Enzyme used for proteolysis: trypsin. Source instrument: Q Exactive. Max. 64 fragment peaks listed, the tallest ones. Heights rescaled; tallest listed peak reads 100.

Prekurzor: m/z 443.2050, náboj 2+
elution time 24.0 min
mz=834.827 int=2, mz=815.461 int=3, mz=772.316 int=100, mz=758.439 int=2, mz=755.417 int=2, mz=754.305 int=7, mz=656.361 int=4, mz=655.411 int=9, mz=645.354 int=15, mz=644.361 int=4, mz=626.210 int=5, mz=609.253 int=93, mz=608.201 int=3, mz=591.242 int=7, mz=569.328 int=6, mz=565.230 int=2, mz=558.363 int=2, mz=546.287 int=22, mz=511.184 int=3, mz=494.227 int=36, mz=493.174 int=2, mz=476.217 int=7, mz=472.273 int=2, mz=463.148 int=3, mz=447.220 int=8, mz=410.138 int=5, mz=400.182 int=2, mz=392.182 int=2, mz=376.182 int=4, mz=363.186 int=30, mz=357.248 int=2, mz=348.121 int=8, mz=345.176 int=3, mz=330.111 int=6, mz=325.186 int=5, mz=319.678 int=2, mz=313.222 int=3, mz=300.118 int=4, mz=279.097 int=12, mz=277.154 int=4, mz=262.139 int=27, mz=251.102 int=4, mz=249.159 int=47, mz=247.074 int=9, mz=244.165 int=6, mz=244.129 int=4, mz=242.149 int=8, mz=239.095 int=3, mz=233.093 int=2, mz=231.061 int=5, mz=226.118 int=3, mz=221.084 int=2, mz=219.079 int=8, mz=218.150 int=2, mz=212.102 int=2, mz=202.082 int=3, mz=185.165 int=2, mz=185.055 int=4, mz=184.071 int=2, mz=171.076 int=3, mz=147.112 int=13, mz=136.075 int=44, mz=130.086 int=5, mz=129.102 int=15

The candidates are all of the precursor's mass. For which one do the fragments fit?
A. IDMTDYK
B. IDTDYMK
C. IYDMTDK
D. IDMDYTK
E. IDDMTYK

Best fit: C
A count of matched b and y ions gives 2 for A, 2 for B, 8 for C, 2 for D and 2 for E.

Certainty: near certain
Peaks accounted for: 147.112 = y1+ | 262.139 = y2+ | 363.186 = y3+ | 494.227 = y4+ | 609.253 = y5+ | 772.316 = y6+ | 277.154 = b2+ | 392.182 = b3+ | 129.102 = y1-H2O+ | 130.086 = y1-NH3+ | 244.129 = y2-H2O+ | 345.176 = y3-H2O+ | 476.217 = y4-H2O+ | 591.242 = y5-H2O+ | 754.305 = y6-H2O+ | 249.159 = a2+ | 219.079 = internal DM-CO | 233.093 = internal MT | 247.074 = internal DM | 251.102 = internal YD-CO | 279.097 = internal YD | 330.111 = internal DMT-H2O | 348.121 = internal DMT | 410.138 = internal YDM | 463.148 = internal DMTD | 511.184 = internal YDMT | 136.075 = imm Y